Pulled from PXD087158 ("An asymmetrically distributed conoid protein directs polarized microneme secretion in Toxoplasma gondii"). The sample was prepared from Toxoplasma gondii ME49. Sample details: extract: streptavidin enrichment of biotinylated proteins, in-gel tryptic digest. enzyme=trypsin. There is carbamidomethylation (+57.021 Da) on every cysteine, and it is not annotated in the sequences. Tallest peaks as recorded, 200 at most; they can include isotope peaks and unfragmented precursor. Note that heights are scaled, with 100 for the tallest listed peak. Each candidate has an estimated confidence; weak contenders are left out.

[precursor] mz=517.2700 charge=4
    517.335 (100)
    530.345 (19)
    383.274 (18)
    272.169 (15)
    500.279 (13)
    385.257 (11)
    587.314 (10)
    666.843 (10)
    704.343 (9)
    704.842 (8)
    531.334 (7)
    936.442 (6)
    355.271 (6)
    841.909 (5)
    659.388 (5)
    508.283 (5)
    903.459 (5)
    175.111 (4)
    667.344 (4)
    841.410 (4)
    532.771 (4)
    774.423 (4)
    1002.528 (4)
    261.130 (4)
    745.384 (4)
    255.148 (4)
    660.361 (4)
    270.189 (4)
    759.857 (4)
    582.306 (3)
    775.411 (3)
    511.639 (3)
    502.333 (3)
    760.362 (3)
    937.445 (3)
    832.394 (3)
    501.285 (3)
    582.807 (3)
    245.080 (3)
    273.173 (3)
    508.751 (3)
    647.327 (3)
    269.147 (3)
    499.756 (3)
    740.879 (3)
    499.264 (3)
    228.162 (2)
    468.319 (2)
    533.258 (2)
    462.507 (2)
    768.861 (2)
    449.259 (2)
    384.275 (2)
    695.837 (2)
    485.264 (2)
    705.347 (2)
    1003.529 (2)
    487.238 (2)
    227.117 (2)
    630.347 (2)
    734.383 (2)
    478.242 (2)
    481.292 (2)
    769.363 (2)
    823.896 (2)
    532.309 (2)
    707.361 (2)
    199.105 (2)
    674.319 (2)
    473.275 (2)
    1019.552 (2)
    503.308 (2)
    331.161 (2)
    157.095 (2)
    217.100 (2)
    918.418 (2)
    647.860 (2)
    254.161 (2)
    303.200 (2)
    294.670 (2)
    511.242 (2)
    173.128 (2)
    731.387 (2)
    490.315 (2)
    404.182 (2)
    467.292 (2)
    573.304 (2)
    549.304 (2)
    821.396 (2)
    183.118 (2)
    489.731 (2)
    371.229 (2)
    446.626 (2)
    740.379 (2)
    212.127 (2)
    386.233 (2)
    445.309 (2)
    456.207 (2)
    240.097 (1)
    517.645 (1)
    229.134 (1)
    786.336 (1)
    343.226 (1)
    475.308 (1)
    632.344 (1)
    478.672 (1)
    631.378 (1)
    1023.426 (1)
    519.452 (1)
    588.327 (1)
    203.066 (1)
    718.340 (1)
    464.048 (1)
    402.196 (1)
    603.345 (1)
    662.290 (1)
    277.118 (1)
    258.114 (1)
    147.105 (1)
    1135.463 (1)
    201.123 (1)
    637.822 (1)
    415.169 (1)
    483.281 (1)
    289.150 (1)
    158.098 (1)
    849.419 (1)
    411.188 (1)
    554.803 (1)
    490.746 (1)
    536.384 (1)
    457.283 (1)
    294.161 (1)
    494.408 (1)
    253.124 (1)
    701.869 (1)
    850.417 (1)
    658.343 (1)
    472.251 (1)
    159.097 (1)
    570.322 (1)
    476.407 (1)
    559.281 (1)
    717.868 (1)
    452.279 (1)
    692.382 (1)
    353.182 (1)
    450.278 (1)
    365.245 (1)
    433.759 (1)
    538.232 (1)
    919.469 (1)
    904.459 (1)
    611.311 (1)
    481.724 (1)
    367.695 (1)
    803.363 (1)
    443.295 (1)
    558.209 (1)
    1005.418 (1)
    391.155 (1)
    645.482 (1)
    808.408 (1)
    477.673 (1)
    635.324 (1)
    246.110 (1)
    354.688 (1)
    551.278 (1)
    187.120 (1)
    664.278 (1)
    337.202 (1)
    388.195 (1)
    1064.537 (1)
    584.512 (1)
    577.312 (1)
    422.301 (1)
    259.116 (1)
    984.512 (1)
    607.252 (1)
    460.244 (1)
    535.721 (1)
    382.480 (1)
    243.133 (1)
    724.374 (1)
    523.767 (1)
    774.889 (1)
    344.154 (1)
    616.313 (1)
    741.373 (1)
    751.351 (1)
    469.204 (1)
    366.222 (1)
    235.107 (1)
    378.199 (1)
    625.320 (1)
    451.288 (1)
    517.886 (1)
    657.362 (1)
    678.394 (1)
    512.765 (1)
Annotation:
y2 272.169
y3 385.257
y4 500.279
y5 587.314
y5^2+ 294.161
y6 734.383
y6^2+ 367.695
y7 849.419
y8 936.442
y9 1064.537
y9^2+ 532.771
y10^2+ 582.306
y12^2+ 704.343
y13^2+ 768.861
y16^4+ 478.242
b2 270.189
b3 383.274
b4 530.345
b5 659.388
b6 774.423
b7 903.459
b8 1002.528
b11^2+ 666.843
b12^2+ 740.379
b14^2+ 841.410
y2-H2O 254.161
y2-NH3 255.148
y7-NH3 832.394
y8-H2O 918.418
y9-H2O^2+ 523.767
y10-H2O^2+ 573.304
y11-H2O^2+ 637.822
y12-NH3^2+ 695.837
y13-H2O^2+ 759.857
b8-H2O 984.512
b13-H2O^2+ 774.889
precursor-H2O^4+ 512.765
int(SD) 203.066
int(FS) 235.107
int(FE) 277.118
int(KSD) 331.161
y2 isotope 273.173
b3 isotope 384.275
y4 isotope 501.285
y10^2+ isotope 582.807
b11^2+ isotope 667.344
y12^2+ isotope 704.842
y12^2+ 2nd isotope 705.347
b12^2+ isotope 740.879
y13-H2O^2+ isotope 760.362
y13^2+ isotope 769.363
b14^2+ isotope 841.909
y7 isotope 850.417
b7 isotope 904.459
y8 isotope 937.445
b8 isotope 1003.529
Proposed sequence: RLIFEN(deam)EVKSDFSDLPR
Conf.: confident, 99%
Elemental formula: C92H144N24O30 | Calculated mass: 2065.0480 Da | Intensity explained: 41% | Bond coverage: 15 of 16 | Precursor neutral mass: 2065.051 Da